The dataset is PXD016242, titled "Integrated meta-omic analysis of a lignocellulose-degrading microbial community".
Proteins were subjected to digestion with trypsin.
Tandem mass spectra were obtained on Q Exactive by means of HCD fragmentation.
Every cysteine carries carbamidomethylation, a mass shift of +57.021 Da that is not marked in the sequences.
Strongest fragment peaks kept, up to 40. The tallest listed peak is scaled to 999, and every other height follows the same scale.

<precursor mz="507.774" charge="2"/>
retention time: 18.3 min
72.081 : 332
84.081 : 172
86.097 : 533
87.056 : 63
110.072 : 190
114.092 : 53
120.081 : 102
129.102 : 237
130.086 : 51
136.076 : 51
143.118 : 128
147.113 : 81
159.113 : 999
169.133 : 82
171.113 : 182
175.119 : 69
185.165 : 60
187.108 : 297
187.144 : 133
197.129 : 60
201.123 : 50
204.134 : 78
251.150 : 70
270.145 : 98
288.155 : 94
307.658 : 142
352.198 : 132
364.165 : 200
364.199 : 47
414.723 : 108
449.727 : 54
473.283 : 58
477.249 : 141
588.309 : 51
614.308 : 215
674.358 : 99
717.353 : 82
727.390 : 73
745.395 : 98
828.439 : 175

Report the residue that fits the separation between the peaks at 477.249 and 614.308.
Gap 137.059: histidine (H), residue mass 137.059.

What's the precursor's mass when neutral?
1013.533 Da, which is the difference m/z − 1.00728 multiplied by 2.

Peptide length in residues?
Its length is 9 residues.

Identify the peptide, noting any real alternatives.
SVTLHICGK
Certainty: firm

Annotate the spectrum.
72.081 → imm V
84.081 → imm K-NH3
86.097 → imm L/I
110.072 → imm H
129.102 → y1-H2O
130.086 → y1-NH3
147.113 → y1
159.113 → a2
187.108 → b2
201.123 → VT internal
204.134 → y2
251.150 → LH internal
270.145 → b3-H2O
288.155 → b3
307.658 → y5^2
352.198 → TLH internal
364.165 → y3
364.199 → y6^2
414.723 → y7^2
477.249 → y4
614.308 → y5
727.390 → y6
828.439 → y7

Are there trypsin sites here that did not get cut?
Zero.

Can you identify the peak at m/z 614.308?
For m/z 614.308, the assignment is y5: the last 5 residues (HICGK), charge 1+.

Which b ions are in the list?
b2 and b3.

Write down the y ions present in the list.
y1, y2, y3, y4, y5, y6 and y7.